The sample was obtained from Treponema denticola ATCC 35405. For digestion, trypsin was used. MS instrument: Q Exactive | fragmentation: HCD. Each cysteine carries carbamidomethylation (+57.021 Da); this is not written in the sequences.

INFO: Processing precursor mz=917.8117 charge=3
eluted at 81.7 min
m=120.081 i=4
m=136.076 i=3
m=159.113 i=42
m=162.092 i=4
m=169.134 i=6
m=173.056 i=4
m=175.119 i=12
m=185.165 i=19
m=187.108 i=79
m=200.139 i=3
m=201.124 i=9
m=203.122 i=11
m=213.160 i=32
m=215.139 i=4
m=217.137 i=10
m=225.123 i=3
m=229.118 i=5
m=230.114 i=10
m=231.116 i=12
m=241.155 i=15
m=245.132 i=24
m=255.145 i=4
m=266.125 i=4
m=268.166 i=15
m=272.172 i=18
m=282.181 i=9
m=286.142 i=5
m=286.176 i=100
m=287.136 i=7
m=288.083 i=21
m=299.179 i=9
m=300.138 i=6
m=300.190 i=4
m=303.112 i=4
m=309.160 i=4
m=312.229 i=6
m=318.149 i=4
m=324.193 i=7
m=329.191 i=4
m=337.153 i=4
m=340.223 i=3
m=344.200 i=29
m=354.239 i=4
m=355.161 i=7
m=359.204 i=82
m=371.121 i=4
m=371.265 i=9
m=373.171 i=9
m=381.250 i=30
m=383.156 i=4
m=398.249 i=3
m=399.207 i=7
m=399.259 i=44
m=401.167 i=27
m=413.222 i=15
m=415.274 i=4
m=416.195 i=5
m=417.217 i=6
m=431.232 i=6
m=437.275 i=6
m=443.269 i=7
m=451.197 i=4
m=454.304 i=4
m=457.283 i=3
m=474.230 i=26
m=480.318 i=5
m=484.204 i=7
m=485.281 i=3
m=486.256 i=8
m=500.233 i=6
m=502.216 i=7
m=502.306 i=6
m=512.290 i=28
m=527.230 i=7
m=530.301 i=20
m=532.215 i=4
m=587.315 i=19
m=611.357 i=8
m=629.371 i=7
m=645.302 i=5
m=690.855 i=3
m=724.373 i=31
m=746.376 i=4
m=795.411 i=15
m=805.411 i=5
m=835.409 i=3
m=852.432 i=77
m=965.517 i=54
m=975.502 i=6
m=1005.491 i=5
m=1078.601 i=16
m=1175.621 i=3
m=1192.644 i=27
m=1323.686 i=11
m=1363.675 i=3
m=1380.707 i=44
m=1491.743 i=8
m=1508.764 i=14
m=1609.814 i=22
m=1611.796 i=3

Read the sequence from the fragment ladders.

The uncharged mass of the precursor at m/z 917.8117 (3+) is 2750.413 Da.

y ladder from the C-terminus, baseline water + proton = 19.018:
y1 175.119: +156.101 = R
y2 272.172: +97.053 = P
y3 359.204: +87.032 = S
y4 474.230: +115.026 = D
y5 587.315: +113.085 = L/I
y6 724.373: +137.058 = H
y7 795.411: +71.038 = A
y8 852.432: +57.021 = G
y9 965.517: +113.085 = L/I
y10 1078.601: +113.084 = L/I
y11 1192.644: +114.043 = N
y12 1323.686: +131.042 = M
y13 1380.707: +57.021 = G
y14 1508.764: +128.057 = Q
y15 1609.814: +101.050 = T
Delta mass, final y ion to intact peptide (MH+): 1141.61 = a stretch of undetermined residues

Reading the b ions from the N-terminus, with a proton (1.007) as the start:
b2 187.108: +186.101 = a gap consistent with S + V
b3 286.176: +99.068 = V
b4 399.259: +113.083 = L/I
b5 530.301: +131.042 = M
b6 629.371: +99.070 = V

Joining the ladders at b 629.371 and y 1609.814: 513.24 = a stretch of undetermined residues

Combined: <gap 186.101>VLMV<gap 513.24>TQGMNLLGAHLDSPR. These steps give only the mass of each gap. L is written for L/I.

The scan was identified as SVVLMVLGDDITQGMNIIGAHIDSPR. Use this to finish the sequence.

SV weighs 186.100, for the gap of 186.101.
LGDDI weighs 513.243, for the gap of 513.24.
Whole peptide: calculated 2750.410 Da, measured 2750.413.

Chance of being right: 99%
Labelled peaks: 159.113 a2; 173.056 internal-GD; 175.119 y1; 185.165 internal-VL-CO; 187.108 b2; 201.124 internal-DI-CO; 203.122 internal-MV-CO; 213.160 internal-VL; 215.139 internal-IT; 217.137 internal-LM-CO; 229.118 internal-DI; 230.114 internal-TQ; 231.116 internal-MV; 245.132 internal-LM; 255.145 y2-NH3; 266.125 internal-GAH; 268.166 b3-H2O; 272.172 y2; 286.142 internal-LGD; 286.176 b3; 287.136 internal-TQG; 288.083 internal-GDD; 303.112 internal-GMN; 312.229 internal-VVL; 344.200 internal-VLM; 359.204 y3; 371.265 a4; 381.250 b4-H2O; 399.259 b4; 401.167 internal-LGDD; 416.195 internal-GMNI; 443.269 internal-VVLM; 457.283 internal-LMVL; 474.230 y4; 502.306 a5; 512.290 b5-H2O; 530.301 b5; 587.315 y5; 611.357 b6-H2O; 629.371 b6; 690.855 y13(2+); 724.373 y6; 746.376 y14-NH3(2+); 795.411 y7; 805.411 y15(2+); 835.409 y8-NH3; 852.432 y8; 965.517 y9; 1005.491 y19(2+); 1078.601 y10; 1175.621 y11-NH3; 1192.644 y11; 1323.686 y12; 1363.675 y13-NH3; 1380.707 y13; 1491.743 y14-NH3; 1508.764 y14; 1609.814 y15